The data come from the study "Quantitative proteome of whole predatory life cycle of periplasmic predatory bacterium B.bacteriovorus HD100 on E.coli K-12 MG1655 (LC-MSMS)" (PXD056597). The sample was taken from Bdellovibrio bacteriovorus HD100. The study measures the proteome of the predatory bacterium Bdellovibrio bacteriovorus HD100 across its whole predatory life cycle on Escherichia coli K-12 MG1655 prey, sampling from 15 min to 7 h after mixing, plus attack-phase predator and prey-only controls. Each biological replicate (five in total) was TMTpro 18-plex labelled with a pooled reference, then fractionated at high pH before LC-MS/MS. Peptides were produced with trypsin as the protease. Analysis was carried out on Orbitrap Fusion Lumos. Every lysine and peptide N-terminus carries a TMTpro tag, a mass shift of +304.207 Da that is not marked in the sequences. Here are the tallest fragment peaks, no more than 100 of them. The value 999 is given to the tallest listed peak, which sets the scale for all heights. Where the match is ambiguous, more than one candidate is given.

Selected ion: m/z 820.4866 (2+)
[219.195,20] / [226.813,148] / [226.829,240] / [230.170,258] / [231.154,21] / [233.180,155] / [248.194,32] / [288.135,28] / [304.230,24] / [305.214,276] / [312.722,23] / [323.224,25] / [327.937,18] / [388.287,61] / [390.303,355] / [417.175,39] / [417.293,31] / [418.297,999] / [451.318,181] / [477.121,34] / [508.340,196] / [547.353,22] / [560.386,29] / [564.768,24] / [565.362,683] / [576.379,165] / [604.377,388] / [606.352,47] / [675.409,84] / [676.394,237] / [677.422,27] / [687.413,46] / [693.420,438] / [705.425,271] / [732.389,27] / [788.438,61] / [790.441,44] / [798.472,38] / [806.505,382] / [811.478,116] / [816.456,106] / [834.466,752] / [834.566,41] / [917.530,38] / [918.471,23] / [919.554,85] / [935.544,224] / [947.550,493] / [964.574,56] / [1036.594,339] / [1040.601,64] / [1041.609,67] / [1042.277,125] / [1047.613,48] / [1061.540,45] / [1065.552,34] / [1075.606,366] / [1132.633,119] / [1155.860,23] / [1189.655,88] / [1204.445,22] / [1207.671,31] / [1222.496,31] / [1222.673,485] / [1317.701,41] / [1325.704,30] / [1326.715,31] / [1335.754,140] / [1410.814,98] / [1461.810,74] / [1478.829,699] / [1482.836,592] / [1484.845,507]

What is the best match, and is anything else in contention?
* LWTEIQGGK: very strong, 99%

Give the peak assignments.
288.135 int WT, 305.214 tag ion, 390.303 a1, 417.175 int WTE, 418.297 b1, 451.318 y1, 508.340 y2, 547.353 y3-H2O, 565.362 y3, 576.379 a2, 604.377 b2, 675.409 y4-H2O, 676.394 y4-NH3, 677.422 a3, 687.413 b3-H2O, 693.420 y4, 705.425 b3, 806.505 y5, 811.478 p-H2O++, 816.456 b4-H2O, 834.466 b4, 917.530 y6-H2O, 919.554 a5, 935.544 y6, 947.550 b5, 1036.594 y7, 1047.613 a6, 1075.606 b6, 1132.633 b7, 1189.655 b8, 1222.673 y8